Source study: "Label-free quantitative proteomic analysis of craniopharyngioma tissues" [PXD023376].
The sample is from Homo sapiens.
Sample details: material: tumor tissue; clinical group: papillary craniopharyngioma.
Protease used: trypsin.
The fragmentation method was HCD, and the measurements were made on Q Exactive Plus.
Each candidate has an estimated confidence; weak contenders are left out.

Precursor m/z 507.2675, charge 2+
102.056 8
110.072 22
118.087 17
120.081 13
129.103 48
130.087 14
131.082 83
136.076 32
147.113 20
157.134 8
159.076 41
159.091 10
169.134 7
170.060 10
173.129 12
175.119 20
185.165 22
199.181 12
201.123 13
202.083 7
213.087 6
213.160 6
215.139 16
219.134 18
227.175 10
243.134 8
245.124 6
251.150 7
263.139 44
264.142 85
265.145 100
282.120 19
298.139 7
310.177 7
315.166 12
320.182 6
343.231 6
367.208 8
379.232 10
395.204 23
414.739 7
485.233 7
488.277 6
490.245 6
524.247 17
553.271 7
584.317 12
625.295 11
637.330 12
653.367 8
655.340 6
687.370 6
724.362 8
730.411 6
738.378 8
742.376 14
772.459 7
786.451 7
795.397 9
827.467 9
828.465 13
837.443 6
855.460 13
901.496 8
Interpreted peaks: 118.087 y1 +V, 219.134 y2 +T, 655.340 y6, 742.376 y7 +S, 855.460 y8 +L, 159.076 b2 +SA, 553.271 b6, 795.397 b8 +LE, 201.123 y2-H2O, 637.330 y6-H2O, 724.362 y7-H2O, 837.443 y8-H2O, 131.082 a2, 282.120 internal SGH, 395.204 internal LSGH, 102.056 immonium E, 110.072 immonium H
Top hit: SALSGHLETV
Certainty: high
Not ruled out: none close
Elemental formula: C43H72N12O16; Error: +1.5 ppm; Explained intensity: 31%; Cleavages seen: 6 of 9